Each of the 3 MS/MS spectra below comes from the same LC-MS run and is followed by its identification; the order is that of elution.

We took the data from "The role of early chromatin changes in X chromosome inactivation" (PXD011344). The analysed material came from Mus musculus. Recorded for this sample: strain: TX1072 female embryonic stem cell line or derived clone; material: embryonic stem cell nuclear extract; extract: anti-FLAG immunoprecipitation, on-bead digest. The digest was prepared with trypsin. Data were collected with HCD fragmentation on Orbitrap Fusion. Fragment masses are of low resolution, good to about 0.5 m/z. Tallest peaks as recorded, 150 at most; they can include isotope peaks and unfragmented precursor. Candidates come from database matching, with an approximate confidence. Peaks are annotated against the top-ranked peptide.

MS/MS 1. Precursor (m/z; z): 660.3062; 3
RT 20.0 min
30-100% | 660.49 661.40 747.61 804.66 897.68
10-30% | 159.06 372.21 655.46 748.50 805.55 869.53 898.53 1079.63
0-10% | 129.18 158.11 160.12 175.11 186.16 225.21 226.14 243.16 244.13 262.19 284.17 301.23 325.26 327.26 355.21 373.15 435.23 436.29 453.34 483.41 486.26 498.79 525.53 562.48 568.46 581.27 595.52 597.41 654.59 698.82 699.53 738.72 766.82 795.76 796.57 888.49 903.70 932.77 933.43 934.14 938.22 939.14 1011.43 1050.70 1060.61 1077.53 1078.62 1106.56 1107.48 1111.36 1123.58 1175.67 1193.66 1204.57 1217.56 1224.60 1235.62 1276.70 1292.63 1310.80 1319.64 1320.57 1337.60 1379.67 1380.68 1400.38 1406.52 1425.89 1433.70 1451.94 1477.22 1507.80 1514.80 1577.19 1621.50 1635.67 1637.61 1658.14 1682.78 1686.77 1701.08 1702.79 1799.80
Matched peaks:
a(2) or y(1)-NH3 158.11
imm W 159.06
y(1) 175.11
b(2) 186.16
b(3)-NH3 355.21
b(3) 372.21
b(3) isotope 373.15
y(8) 2+ 483.41
b(4) 486.26
y(14) 3+ or b(10)-H2O 2+ 498.79
y(10) 2+ 562.48
y(4) 595.52
p-H2O 3+ 654.59
y(12) 2+ 655.46
y(13) 2+ 698.82
y(14) 2+ 747.61
y(15) 2+ 804.66
y(16)-H2O 2+ 888.49
y(16) 2+ 897.68
Peptide matches:
* NAWNPSGEGTSPGETYRR | almost certain, 99%
Chemical formula: C83H123N27O30
Calculated monoisotopic mass: 1977.8929 Da
Mass error: +1.9 ppm
Share of listed intensity explained: 49%
From protein: HIRA-interacting protein 3 (Hirip3, Q8BLH7)
Taxon: Mus musculus

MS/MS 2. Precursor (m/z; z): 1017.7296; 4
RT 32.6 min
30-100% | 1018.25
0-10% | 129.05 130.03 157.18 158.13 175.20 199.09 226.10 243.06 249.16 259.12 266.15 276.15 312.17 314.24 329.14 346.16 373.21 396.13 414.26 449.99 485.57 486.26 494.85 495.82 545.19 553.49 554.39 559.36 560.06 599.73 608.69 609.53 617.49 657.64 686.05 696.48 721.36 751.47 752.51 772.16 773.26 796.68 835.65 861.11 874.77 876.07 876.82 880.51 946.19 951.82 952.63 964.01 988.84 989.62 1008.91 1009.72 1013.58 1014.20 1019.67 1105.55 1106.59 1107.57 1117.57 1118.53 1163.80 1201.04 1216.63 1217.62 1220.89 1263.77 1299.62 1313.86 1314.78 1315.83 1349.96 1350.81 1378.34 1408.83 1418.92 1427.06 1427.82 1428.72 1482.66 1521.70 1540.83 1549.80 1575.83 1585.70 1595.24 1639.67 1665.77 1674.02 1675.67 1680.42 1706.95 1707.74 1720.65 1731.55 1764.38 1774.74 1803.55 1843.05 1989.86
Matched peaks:
y(1) 175.20
y(3) 2+ 226.10
b(10) 2+ 494.85
y(9) 2+ 553.49
b(11) 2+ 559.36
y(10) 2+ 617.49
b(13) 2+ 657.64
y(11) 2+ 686.05
b(14) 2+ 721.36
y(6) 751.47
y(6) isotope 752.51
y(14) 2+ 835.65
y(7) 880.51
b(28) 3+ 946.19
y(26) 3+ 951.82
b(29) 3+ 988.84
p-H2O 4+ 1013.58
y(9) 1105.55
y(9) isotope 1106.59
b(11) 1117.57
b(11) isotope 1118.53
y(21) 2+ 1163.80
b(12) 1216.63
b(12) isotope 1217.62
y(23) 2+ 1263.77
b(13) 1313.86
b(27) 2+ 1349.96
y(25) 2+ 1378.34
y(26) 2+ 1427.06
b(29) 2+ 1482.66
Peptide matches:
* TDRAGAEASEEVPQTSLSSARPGTPSDHQPQEATQFER | almost certain, 99%
Chemical formula: C167H263N53O66
Calculated monoisotopic mass: 4066.8853 Da
Mass error: +1.0 ppm
Share of listed intensity explained: 25%
From protein: GRB10-interacting GYF protein 2 (Gigyf2, Q6Y7W8)
Taxon: Mus musculus

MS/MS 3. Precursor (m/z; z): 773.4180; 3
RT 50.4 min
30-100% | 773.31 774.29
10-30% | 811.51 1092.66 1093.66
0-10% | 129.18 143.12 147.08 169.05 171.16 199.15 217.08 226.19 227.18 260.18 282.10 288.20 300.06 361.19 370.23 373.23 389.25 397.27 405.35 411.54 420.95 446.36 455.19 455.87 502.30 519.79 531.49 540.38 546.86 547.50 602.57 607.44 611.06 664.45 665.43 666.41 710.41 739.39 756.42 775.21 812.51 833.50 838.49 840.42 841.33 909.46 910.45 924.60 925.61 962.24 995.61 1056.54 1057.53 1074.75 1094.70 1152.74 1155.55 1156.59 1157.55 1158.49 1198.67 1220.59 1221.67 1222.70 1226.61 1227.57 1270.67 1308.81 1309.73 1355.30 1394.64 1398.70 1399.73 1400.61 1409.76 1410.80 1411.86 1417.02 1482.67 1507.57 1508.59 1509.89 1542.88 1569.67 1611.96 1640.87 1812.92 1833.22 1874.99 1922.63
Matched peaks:
y(1)-H2O 129.18
a(2) 143.12
y(1) 147.08
b(2) 171.16
y(2) 260.18
y(3) 373.23
b(9) 2+ 455.19
b(11)-H2O 2+ 540.38
y(10) 2+ 546.86
y(11)-H2O 2+ 602.57
y(5) 607.44
y(6) 664.45
y(7) 811.51
y(7) isotope 812.51
b(8) 838.49
b(9) 909.46
b(9) isotope 910.45
y(8) 924.60
y(8) isotope 925.61
y(18) 2+ 962.24
y(9) 995.61
y(20) 2+ 1074.75
y(10) 1092.66
y(10) isotope 1093.66
y(11) 1221.67
y(11) isotope 1222.70
b(12) 1226.61
b(12) isotope 1227.57
y(12) 1308.81
y(12) isotope 1309.73
b(14) 1394.64
y(13) 1409.76
y(13) isotope 1410.80
Peptide matches:
* GIPKPESEATSEPALFGPHILK | almost certain, 99%
Chemical formula: C106H168N26O32
Calculated monoisotopic mass: 2317.2318 Da
Mass error: +0.2 ppm
Share of listed intensity explained: 36%
From protein: Mitochondrial fission regulator 1 (Mtfr1, Q99MB2)
Taxon: Mus musculus